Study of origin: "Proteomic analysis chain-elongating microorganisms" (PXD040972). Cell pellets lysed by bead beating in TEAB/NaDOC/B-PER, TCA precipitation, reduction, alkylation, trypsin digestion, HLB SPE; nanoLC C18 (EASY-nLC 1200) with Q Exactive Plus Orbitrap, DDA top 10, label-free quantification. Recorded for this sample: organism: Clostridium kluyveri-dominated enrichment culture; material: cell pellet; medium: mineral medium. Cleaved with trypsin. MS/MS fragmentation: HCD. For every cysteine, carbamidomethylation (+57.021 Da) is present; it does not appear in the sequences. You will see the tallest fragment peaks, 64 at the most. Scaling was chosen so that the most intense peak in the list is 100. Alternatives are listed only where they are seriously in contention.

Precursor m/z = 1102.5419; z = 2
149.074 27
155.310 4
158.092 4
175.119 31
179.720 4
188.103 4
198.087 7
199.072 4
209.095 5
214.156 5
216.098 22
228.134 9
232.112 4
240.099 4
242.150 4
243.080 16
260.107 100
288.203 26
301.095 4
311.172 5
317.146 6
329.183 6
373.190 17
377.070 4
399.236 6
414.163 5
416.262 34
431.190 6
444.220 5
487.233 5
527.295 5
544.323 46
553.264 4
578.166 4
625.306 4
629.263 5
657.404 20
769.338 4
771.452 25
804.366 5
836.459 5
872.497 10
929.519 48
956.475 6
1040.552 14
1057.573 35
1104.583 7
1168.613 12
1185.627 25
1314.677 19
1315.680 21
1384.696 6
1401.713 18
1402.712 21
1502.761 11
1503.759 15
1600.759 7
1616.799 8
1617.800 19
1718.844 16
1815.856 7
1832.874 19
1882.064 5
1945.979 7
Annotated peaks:
  175.119 y1
  288.203 y2
  416.262 y3
  544.323 y4
  657.404 y5
  771.452 y6
  872.497 y7
  929.519 y8
  1057.573 y9
  1185.627 y10
  1314.677 y11
  1401.713 y12
  1502.761 y13
  1616.799 y14
  260.107 b2
  373.190 b3
  487.233 b4
  158.092 y1-NH3
  399.236 y3-NH3
  527.295 y4-NH3
  1040.552 y9-NH3
  1168.613 y10-NH3
  1384.696 y12-NH3
  243.080 b2-NH3
  232.112 a2
  188.103 int NT-CO
  198.087 int NT-H2O
  214.156 int QI-CO
  216.098 int NT
  228.134 int IN
  242.150 int QI
  311.172 int INT-H2O
  317.146 int TNT
  329.183 int INT
  431.190 int NTNT
  1315.680 y11 isotope
  1402.712 y12 isotope
  1503.759 y13 isotope
Candidate sequences:
1) MQINTNTSEQQGTNIQQLR (99%)
Modifications: none
Error: +1.9 ppm
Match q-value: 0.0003
Residues whose order the peaks leave open: M1-Q2